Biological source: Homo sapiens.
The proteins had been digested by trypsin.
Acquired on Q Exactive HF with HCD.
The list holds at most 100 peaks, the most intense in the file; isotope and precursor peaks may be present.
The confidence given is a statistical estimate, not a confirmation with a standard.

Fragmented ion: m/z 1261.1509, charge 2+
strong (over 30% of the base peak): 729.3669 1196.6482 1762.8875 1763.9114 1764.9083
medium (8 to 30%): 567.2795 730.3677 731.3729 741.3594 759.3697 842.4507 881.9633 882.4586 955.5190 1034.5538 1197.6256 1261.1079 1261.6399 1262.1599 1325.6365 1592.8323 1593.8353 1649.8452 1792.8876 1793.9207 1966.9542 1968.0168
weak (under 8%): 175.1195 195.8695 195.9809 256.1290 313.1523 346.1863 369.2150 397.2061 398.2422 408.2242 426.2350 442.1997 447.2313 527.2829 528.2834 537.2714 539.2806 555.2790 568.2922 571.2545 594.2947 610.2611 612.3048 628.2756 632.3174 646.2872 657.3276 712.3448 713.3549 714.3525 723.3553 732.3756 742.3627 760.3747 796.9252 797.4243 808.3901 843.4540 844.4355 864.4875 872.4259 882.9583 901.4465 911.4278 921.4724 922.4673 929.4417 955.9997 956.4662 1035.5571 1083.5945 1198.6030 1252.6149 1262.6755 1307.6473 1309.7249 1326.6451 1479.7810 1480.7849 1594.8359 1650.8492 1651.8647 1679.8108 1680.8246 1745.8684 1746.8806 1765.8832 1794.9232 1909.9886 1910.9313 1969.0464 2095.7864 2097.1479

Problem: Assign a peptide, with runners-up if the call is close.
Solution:
1) GPTGIEGFP[+15.9949]GP[+15.9949]P[+15.9949]GLP[+15.9949]GAIIPGQTGNR, highly likely, 90%

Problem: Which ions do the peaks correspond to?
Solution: 175.12 -> y1+; 346.19 -> y3+; 447.23 -> y4+; 632.32 -> y6+; 729.37 -> y7+; 842.45 -> y8+; 955.52 -> y9+; 1083.59 -> y11+; 1196.65 -> y12+; 1309.72 -> y13+; 1479.78 -> y15+; 1592.83 -> y16+; 796.93 -> y16++; 1649.85 -> y17+; 1762.89 -> y18+; 881.96 -> y18++; 1909.99 -> y19+; 256.13 -> b3+; 313.15 -> b4+; 426.24 -> b5+; 555.28 -> b6+; 612.30 -> b7+; 759.37 -> b8+; 872.43 -> b9+; 929.44 -> b10+; 1325.64 -> b14+; 1679.81 -> b18+; 1792.89 -> b19+; 712.34 -> y7-NH3+; 1745.87 -> y18-NH3+; 408.22 -> b5-H2O+; 537.27 -> b6-H2O+; 594.29 -> b7-H2O+; 741.36 -> b8-H2O+; 911.43 -> b10-H2O+; 1307.65 -> b14-H2O+; 398.24 -> a5+; 527.28 -> a6+; 731.37 -> a8+; 901.45 -> a10+; 1252.61 -> precursor-NH3++; 369.22 -> PTGI internal; 397.21 -> P[+15.9949]P[+15.9949]GL internal; 567.28 -> P[+15.9949]GP[+15.9949]P[+15.9949]GL internal; 730.37 -> y7+ iso1; 732.38 -> a8+ iso1; 742.36 -> b8-H2O+ iso1; 760.37 -> b8+ iso1; 797.42 -> y16++ iso1; 843.45 -> y8+ iso1; 882.46 -> y18++ iso1; 882.96 -> y18++ iso2; 1326.65 -> b14+ iso1; 1480.78 -> y15+ iso1; 1593.84 -> y16+ iso1; 1594.84 -> y16+ iso2; 1650.85 -> y17+ iso1; 1651.86 -> y17+ iso2; 1680.82 -> b18+ iso1; 1746.88 -> y18-NH3+ iso1

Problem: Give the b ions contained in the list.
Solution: b3, b4, b5, b6, b7, b8, b9, b10, b14, b18 and b19.